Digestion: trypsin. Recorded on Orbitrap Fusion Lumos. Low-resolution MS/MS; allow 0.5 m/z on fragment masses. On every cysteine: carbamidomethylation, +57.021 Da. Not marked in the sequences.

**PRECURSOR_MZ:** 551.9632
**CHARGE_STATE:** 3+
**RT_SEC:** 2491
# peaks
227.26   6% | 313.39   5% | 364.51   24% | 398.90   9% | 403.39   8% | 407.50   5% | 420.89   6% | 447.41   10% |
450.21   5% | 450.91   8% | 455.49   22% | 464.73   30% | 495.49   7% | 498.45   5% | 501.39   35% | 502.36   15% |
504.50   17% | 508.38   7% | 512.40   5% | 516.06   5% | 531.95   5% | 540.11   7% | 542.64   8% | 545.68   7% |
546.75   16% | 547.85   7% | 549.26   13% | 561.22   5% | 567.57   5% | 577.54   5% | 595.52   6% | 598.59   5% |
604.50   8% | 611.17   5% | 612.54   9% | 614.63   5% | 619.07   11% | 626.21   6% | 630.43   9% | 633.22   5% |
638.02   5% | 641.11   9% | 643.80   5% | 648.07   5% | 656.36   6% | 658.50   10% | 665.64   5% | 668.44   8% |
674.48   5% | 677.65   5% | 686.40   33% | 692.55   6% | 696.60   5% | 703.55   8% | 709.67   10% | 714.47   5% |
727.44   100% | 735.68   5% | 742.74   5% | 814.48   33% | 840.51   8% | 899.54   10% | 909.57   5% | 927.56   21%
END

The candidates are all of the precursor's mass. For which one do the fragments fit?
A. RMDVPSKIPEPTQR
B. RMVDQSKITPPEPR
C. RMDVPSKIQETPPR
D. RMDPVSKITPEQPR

A
Matching the b and y ions to the spectrum gives 16 for A, 6 for B, 13 for C and 13 for D.

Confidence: 99%
Fragment annotation: y6 (727.44), y4 (501.39), b6 (686.40), b7 (814.48), b8^2 (464.73), y6^2 (364.51), b8-H2O^2 (455.49), b8 (927.56), y5 (630.43), b7-H2O^2 (398.90), y7 (840.51), b3 (403.39), y7^2 (420.89), b8-H2O (909.57)